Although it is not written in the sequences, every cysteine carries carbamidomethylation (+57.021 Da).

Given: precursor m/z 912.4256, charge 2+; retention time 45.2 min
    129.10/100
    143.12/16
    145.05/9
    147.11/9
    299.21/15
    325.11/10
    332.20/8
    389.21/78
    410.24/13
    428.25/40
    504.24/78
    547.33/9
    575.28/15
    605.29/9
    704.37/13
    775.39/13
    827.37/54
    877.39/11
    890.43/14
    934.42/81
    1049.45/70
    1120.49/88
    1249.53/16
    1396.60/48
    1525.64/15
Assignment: LP[Oxidation]GVSSFWEDDVNQSK
Assignment confidence: 35%
Other contenders: another sequence or form [65%]
Precursor neutral mass: 1822.837 Da
Annotation:
m/z 147.11: y1
m/z 934.42: y8
m/z 1120.49: y9
m/z 704.37: b7
m/z 890.43: b8
m/z 1249.53: b11
m/z 129.10: y1-H2O

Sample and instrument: Source organism: Drosophila melanogaster. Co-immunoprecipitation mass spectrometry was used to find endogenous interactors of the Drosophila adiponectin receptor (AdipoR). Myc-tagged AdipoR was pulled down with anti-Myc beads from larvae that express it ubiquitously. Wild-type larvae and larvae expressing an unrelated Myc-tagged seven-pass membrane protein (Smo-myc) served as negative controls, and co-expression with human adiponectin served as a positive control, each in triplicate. Experimental condition: material: whole larvae lysate; extract: anti-Myc immunoprecipitation. The digesting enzyme was trypsin. Acquisition instrument: Q Exactive.